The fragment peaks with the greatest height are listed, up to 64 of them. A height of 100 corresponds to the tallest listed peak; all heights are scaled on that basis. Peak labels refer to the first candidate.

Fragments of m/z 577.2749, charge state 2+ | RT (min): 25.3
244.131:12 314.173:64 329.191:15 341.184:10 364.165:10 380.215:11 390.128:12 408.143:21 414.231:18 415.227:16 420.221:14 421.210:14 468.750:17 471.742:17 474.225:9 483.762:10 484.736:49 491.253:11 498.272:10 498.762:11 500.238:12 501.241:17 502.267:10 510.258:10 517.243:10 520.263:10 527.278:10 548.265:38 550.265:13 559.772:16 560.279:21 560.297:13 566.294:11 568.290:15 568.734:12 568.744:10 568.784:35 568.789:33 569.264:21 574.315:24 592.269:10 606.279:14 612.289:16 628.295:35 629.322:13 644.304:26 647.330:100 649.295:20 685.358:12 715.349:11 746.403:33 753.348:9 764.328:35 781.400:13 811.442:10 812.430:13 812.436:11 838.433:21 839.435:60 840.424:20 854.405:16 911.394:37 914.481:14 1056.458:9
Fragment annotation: y5 = 548.265 | y6 +V = 647.330 | y7 +V = 746.403 | b3 +EDY = 408.143 | b5 +VV = 606.279 | y4-H2O = 415.227 | y6-H2O = 629.322 | b3-H2O = 390.128
Assignment: EDYVVDQTGK
Estimated confidence: fairly confident
Alternative assignments: none
Chemical formula: C49H76N12O20
Error: +4.6 ppm
Backbone bonds with an ion: 3 of 9
Measured neutral mass: 1152.535 Da
Residues the ladder does not order: E1-Y3, D6-K10
Likely interfering peptide: VSDTFDTTNR (2+), giving y4 = 491.253 | y6 = 753.348 | y7 = 854.405 | y9 = 1056.458

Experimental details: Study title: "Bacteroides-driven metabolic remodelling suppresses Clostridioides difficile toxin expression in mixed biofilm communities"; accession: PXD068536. Sample from Phocaeicola dorei CL02T00C15. The sample: strain: CL02T00C15; medium: SAB+ broth. The digesting enzyme was trypsin. Spectra were acquired on timsTOF Pro.